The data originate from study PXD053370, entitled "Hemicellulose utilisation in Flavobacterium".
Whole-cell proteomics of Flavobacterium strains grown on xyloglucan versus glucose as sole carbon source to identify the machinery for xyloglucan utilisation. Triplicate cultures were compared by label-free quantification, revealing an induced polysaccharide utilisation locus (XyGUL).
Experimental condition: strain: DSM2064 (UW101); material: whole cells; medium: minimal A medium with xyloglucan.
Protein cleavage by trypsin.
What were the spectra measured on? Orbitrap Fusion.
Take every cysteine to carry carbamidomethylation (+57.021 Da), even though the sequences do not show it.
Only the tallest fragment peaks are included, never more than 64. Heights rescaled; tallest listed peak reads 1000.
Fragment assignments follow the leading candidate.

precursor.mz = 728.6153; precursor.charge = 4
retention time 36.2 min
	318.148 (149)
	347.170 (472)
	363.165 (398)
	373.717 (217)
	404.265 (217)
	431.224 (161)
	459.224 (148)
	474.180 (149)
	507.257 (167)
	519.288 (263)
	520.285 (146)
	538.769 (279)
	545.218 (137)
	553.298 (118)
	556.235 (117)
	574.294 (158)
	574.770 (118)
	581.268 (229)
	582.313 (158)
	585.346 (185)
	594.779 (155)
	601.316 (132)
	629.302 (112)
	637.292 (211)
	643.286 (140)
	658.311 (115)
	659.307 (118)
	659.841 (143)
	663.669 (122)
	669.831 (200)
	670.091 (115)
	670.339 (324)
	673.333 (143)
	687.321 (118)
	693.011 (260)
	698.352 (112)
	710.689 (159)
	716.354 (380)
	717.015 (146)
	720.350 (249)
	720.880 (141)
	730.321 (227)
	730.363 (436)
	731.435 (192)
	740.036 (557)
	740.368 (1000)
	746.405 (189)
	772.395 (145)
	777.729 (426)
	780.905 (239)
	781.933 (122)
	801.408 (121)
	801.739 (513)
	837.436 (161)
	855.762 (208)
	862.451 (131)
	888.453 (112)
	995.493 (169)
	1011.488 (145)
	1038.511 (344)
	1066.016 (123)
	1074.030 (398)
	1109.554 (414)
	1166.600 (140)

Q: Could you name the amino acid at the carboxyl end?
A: Arginine (R)

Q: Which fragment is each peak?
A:
b14^2	740.368
y21^3	740.036
b3	347.170
y22^3	777.729
y21^2	1109.554
int AQY	363.165
y20^2	1074.030
y20^3	716.354
y19^2	1038.511
y9^2	538.769
y4	519.288
y14^2	780.905
b5	581.268
y6^2	373.717
y3	404.265
y24^3	855.762
y6	746.405
y7^2	431.224
y15^2	837.436
y16^3	582.313
y14-NH3^2	772.395
y18^3	663.669
y23^3	801.408

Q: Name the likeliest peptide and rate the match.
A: FAQYAIAASDEAIKDAGLTNDNIDKTR, probability 0.99

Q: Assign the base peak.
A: At m/z 740.368 the ion is b14^2, which denotes the first 14 residues (FAQYAIAASDEAIK), charge 2+.